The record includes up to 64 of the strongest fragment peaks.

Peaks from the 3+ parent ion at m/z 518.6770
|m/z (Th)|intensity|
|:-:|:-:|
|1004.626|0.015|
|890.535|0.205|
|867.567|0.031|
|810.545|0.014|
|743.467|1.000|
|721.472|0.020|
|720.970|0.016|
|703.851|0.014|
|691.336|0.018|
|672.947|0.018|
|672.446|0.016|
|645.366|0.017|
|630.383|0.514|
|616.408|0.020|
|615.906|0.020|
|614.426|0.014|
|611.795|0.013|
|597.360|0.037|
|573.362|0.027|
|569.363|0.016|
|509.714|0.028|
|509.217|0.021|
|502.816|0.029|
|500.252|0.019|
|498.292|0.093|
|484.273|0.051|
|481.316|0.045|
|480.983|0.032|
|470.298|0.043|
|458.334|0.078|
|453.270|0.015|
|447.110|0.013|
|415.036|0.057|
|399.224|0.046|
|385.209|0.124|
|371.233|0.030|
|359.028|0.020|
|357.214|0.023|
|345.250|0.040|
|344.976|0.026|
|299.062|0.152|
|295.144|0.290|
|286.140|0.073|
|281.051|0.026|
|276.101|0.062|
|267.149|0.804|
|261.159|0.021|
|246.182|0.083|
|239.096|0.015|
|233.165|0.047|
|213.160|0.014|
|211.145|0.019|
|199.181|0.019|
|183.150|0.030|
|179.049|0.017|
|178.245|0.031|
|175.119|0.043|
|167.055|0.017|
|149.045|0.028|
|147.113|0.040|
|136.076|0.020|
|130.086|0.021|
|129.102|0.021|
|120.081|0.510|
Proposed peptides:
* LPILLHGPVGALLIK - 90%
PTMs: none
Chemical formula: C76H132N18O16
Mass error: +1.5 ppm
Share of listed intensity explained: 8%
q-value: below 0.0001
Order taken from the database: P8-V9, G10-I14
Fragment matches:
ion	m/z
y1	147.11
y6	614.43
y8	810.55
y9	867.57
y10	1004.63
y10++	502.82
y12++	615.91
y13++	672.45
y14++	720.97
y14+++	480.98
b2	211.15
y1-H2O	129.10
y1-NH3	130.09
a2	183.15
y14+++ 13C	481.32
y12++ 13C	616.41
y13++ 13C	672.95
y14++ 13C	721.47
Likely also present: FFIGDLVVK (2+), giving y2 246.18, b2 295.14, y3 345.25, y4 458.33, y5 573.36, y6 630.38, y7 743.47, y8 890.54

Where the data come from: Species of origin: Moorella thermoacetica ATCC 39073. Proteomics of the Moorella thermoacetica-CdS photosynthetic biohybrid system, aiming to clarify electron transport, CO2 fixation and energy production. Sample details: strain: ATCC 39073. The proteins had been digested by trypsin. Instrument: Orbitrap Fusion Lumos (fragmentation by HCD).